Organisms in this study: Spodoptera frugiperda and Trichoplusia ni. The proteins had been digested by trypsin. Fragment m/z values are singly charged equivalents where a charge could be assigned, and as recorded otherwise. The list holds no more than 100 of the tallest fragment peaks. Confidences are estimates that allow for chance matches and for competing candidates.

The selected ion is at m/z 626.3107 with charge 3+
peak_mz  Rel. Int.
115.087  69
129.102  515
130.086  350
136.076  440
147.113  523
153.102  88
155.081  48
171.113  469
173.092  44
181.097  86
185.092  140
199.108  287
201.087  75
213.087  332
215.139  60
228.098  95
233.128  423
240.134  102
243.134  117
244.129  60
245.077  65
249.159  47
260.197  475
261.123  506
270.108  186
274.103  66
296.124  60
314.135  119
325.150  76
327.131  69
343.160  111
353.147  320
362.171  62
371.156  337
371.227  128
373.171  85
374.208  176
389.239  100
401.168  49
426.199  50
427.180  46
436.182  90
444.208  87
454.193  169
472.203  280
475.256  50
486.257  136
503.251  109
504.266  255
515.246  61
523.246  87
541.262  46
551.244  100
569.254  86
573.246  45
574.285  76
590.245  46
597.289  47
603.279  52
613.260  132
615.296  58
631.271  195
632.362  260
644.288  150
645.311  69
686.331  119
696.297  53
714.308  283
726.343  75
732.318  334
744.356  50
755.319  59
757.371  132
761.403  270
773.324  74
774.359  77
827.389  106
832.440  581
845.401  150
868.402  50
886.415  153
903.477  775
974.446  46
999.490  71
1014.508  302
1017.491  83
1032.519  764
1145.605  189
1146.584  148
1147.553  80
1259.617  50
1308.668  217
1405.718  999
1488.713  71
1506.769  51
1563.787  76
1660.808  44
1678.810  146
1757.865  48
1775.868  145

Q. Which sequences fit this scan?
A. TPDGTPYIEAAEKDEIK
Probability: 99%
Not ruled out: none found

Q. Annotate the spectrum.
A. 1405.72 y12, 903.48 y8, 1032.52 y9, 832.44 y7, 147.11 y1, 129.10 y1-H2O, 261.12 int(PY), 260.20 y2, 171.11 a2, 136.08 immonium Y, 233.13 int(PY-CO), 130.09 y1-NH3, 371.16 b4, 732.32 b7, 213.09 int(PD), 353.15 b4-H2O, 1014.51 y9-H2O, 199.11 b2, 714.31 b7-H2O, 472.20 b5, 761.40 y6, 632.36 y5, 504.27 y4, 1308.67 y11, 631.27 int(PDGTPY), 1145.61 y10, 270.11 int(PDG), 374.21 int(PYI), 454.19 b5-H2O, 845.40 b8, 1678.81 y15, 1775.87 y16, 185.09 int(PD-CO), 486.26 y4-H2O, 371.23 y3-H2O, 314.14 b3, 243.13 int(IE), 343.16 a4, 503.25 int(PYIE), 827.39 b8-H2O, 389.24 y3, 551.24 b6-H2O, 444.21 a5, 569.25 b6, 181.10 b2-H2O, 373.17 int(EKD), 574.29 int(PYIEA), 1563.79 y14, 201.09 int(EA), 274.10 int(DGT), 245.08 int(DE), 362.17 int(TPY), 296.12 b3-H2O, 215.14 int(IE-CO), 244.13 int(KD), 1506.77 y13, 475.26 int(TPYI), 401.17 int(EAAE), 1757.87 y16-H2O, 974.45 b9, 541.26 a6, 1660.81 y15-H2O, 173.09 int(EA-CO)

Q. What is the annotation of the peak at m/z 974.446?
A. m/z 974.446 is labelled b9, which refers to the first 9 residues (TPDGTPYIE), charge 1+.

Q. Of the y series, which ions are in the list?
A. y1, y2, y3, y4, y5, y6, y7, y8, y9, y10, y11, y12, y13, y14, y15 and y16.

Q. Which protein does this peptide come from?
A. Myotrophin (LOC118271705, A0A2H1W9T4, Spodoptera frugiperda), residues 96 to 112.